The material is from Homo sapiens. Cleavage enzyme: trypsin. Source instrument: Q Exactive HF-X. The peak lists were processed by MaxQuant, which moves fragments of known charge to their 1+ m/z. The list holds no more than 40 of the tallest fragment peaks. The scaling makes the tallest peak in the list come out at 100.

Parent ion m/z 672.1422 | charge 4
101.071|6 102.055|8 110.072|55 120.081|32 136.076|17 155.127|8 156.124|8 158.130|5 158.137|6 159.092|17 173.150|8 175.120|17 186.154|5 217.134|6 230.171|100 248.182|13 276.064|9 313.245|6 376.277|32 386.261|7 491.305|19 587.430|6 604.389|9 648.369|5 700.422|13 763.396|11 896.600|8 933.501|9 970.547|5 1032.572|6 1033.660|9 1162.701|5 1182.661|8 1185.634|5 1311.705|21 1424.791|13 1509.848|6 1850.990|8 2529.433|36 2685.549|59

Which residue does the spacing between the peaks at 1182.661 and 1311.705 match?
A gap of 129.044 fits glutamate (E), residue mass 129.043.

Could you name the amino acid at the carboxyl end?
K (lysine).

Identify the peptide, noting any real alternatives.
1) (+229.16)-K(+229.16)FSTMEELVEHYK(+229.16)K(+229.16) | confident

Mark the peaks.
immonium E = 102.055, immonium H = 110.072, immonium F = 120.081, immonium Y = 136.076, whole tag = 230.171, y1 = 376.277, b1 = 587.430, y3 = 896.600, y4 = 1033.660, y5 = 1162.701, b6 = 1182.661, b7 = 1311.705, b8 = 1424.791, parent = 2685.549

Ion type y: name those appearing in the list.
y1, y3, y4 and y5.

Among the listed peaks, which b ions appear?
b1, b6, b7 and b8.

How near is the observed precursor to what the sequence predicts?
The theoretical m/z is 672.1418, which gives an error of +0.5 ppm.